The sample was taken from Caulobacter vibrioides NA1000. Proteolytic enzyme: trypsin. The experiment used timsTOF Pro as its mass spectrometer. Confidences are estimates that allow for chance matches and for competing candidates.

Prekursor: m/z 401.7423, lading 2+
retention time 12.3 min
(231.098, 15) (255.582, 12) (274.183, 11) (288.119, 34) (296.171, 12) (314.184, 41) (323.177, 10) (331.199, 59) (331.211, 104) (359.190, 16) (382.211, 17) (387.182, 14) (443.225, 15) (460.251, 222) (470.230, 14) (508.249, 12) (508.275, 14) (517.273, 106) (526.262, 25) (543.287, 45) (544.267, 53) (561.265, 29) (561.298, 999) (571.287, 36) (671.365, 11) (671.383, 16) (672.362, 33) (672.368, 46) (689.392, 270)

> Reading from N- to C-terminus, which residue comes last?
R (arginine).

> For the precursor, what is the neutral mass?
801.470 Da = 2 × (m/z − 1.00728).

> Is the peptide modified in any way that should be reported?
None.

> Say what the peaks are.
mz,ion
274.183,y2
331.211,y3
460.251,y4
561.298,y5
689.392,y6
314.184,y3-NH3
443.225,y4-NH3
543.287,y5-H2O
544.267,y5-NH3
671.383,y6-H2O
672.368,y6-NH3
231.098,int(TE)
288.119,int(TEG)
359.190,int(KTE)

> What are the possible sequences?
LKTEGVR
Est. probability: 0.99
Next best: nothing close

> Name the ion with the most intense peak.
m/z 561.298 corresponds to y5, i.e. the last 5 residues (TEGVR), charge 1+.

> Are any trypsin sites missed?
The number of missed sites is 1: after K2.